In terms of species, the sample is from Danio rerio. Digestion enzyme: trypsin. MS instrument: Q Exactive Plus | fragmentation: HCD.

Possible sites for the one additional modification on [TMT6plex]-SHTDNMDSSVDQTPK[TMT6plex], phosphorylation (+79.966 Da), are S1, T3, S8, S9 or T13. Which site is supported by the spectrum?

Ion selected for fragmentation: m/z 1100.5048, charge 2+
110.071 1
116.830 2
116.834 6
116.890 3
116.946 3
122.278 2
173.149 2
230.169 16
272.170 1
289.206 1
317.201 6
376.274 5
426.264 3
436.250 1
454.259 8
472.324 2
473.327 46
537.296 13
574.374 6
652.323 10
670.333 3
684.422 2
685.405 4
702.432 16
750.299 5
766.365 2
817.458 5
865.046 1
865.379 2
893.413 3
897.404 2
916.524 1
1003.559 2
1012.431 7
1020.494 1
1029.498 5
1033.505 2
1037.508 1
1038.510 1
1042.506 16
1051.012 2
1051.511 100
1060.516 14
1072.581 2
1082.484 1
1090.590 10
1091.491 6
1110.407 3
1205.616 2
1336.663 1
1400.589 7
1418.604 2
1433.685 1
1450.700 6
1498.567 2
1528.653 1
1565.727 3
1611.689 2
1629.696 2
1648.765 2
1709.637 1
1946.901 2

Placement on T3 fits b1 at 317.201 and b2 at 454.259; placement on S1 does not. The assignment to T3 agrees with b4 at 750.299, y8 at 1090.590 and y11 at 1450.700, while the assignment to S8 does not. Take b4 at 750.299, y8 at 1090.590 and y11 at 1450.700: this evidence fits T3 and not S9. The peptide is [TMT6plex]-SHT[Phospho]DNMDSSVDQTPK[TMT6plex], with the modification on T3.

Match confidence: near certain
Peak labels:
m/z 376.274: y1
m/z 473.327: y2
m/z 574.374: y3
m/z 702.432: y4
m/z 817.458: y5
m/z 916.524: y6
m/z 1003.559: y7
m/z 1090.590: y8
m/z 1205.616: y9
m/z 1336.663: y10
m/z 1450.700: y11
m/z 1565.727: y12
m/z 317.201: b1
m/z 454.259: b2
m/z 750.299: b4
m/z 1110.407: b7
m/z 1498.567: b11
m/z 684.422: y4-H2O
m/z 685.405: y4-NH3
m/z 1072.581: y8-H2O
m/z 1433.685: y11-NH3
m/z 1648.765: y13-H3PO4
m/z 893.413: y14-H3PO4^2
m/z 436.250: b2-H2O
m/z 537.296: b3-H3PO4
m/z 652.323: b4-H3PO4
m/z 766.365: b5-H3PO4
m/z 897.404: b6-H3PO4
m/z 1012.431: b7-H3PO4
m/z 1400.589: b11-H3PO4
m/z 1528.653: b12-H3PO4
m/z 1629.696: b13-H3PO4
m/z 289.206: a1
m/z 426.264: a2
m/z 1051.511: precursor-H3PO4^2
m/z 1091.491: precursor-H2O^2
m/z 110.071: H immonium
m/z 230.169: whole tag